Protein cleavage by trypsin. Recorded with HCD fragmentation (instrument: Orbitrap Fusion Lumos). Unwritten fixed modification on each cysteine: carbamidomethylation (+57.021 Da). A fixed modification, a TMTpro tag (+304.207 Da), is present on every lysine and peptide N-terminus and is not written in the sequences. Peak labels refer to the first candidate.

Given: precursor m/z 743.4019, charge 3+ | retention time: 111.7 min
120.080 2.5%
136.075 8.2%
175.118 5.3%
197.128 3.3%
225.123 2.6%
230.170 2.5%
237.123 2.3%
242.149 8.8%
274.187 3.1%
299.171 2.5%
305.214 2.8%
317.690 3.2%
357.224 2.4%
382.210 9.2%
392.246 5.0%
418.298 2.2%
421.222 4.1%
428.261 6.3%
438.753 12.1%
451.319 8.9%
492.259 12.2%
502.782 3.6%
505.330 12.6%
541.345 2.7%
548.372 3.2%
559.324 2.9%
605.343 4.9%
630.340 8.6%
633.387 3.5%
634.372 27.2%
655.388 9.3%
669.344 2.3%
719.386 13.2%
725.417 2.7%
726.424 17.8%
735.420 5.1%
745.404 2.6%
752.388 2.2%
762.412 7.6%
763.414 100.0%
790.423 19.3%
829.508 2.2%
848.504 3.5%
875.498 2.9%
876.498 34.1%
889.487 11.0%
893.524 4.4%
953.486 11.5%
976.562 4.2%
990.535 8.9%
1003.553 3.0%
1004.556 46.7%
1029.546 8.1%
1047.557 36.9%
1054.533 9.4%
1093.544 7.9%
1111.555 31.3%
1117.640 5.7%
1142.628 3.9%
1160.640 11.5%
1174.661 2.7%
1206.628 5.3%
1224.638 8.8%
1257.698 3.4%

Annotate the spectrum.
Imm-Y = 136.075; y_1 = 175.118; int(LQ) = 242.149; y_2 = 274.187; int(QIG) = 299.171; cleaved tag = 305.214; y_3-CH4SO = 357.224; b_1 = 392.246; y_3 = 421.222; y_4-CH4SO = 428.261; y_4 = 492.259; b_2 = 505.330; y_5-CH4SO = 541.345; y_5 = 605.343; b_3 = 634.372; y_6-CH4SO = 655.388; y_6 = 719.386; y_7-CH4SO = 726.424; a_4 = 735.420; b_4-H2O = 745.404; b_4 = 763.414; y_7 = 790.423; a_5 = 848.504; b_5 = 876.498; y_8-CH4SO = 889.487; y_8 = 953.486; a_6 = 976.562; y_9-CH4SO = 990.535; b_6 = 1004.556; y_10-CH4SO = 1047.557; y_9 = 1054.533; y_10-H2O = 1093.544; y_10 = 1111.555; b_7 = 1117.640; y_11-CH4SO = 1160.640; b_8 = 1174.661; y_11-H2O = 1206.628; y_11 = 1224.638; b_9-H2O = 1257.698

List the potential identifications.
1) SLEELQIGTYANIAM[Oxidation]VR 99%

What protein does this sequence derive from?
5'-AMP-activated protein kinase subunit gamma-1 (PRKAG1, P54619), residues 192 to 208.

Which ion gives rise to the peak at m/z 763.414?
m/z 763.414 is assigned as b_4, that is, the first 4 residues (SLEE), charge 1+.